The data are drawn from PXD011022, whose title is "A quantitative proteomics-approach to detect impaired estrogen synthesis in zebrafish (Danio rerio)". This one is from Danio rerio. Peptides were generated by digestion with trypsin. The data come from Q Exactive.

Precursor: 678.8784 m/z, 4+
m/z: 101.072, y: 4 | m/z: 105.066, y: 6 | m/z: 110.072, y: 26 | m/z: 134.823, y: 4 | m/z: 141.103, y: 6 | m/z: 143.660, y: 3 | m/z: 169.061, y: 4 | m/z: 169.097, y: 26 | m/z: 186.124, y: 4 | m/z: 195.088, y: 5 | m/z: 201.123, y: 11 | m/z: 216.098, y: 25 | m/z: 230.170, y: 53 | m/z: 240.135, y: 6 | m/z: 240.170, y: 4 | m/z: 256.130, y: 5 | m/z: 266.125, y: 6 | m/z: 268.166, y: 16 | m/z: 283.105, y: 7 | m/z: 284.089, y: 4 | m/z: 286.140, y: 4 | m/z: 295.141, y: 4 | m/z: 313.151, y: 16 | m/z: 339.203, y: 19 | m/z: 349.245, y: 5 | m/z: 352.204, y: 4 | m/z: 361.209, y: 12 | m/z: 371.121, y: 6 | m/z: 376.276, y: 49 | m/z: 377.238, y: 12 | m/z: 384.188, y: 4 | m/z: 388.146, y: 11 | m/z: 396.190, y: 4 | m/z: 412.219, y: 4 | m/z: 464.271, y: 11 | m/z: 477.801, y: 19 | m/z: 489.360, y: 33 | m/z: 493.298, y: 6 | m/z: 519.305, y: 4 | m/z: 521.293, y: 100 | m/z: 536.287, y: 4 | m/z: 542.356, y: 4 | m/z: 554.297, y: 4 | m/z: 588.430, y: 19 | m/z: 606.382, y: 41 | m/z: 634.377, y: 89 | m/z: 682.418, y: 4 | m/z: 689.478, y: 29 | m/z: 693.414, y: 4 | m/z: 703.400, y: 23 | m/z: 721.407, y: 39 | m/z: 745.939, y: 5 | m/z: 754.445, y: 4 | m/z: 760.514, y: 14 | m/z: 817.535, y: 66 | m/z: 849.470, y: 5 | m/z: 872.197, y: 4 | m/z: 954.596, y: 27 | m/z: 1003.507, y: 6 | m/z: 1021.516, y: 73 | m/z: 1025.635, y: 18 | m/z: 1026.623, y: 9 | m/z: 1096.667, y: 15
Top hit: [+229.1629]-FSGISQGDLAGSPAVAAHGATVLK[+229.1629] (confident, 99%)
PTMs: a TMT 6/10/11-plex tag on the N-terminus and a TMT 6/10/11-plex tag on K24; Precursor mass error: -6.2 ppm; Share of listed intensity explained: 89%; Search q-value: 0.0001; Measured neutral mass: 2711.484 Da; Stretches of unproven order: G7-D8, L9-A10, G11-S12, P13-V15
Peak identities: y1 (376.276); y2 (489.360); y3 (588.430); y4 (689.478); y5 (760.514); y6 (817.535); y7 (954.596); y7²⁺ (477.801); y8 (1025.635); y9 (1096.667); y12²⁺ (682.418); y14²⁺ (754.445); b1 (377.238); b2 (464.271); b3 (521.293); b4 (634.377); b5 (721.407); b6 (849.470); b8 (1021.516); b5-H2O (703.400); b8-H2O (1003.507); a1 (349.245); a3 (493.298); a4 (606.382); a5 (693.414); internal PA-CO (141.103); internal PA (169.097); internal HG (195.088); internal IS (201.123); internal SQ (216.098); internal SPA (256.130); internal AHG (266.125); internal PAV (268.166); internal GDL (286.140); internal AGSP (313.151); internal PAVA (339.203); internal SQGD (388.146); imm. Q (101.072); imm. H (110.072); intact tag (230.170)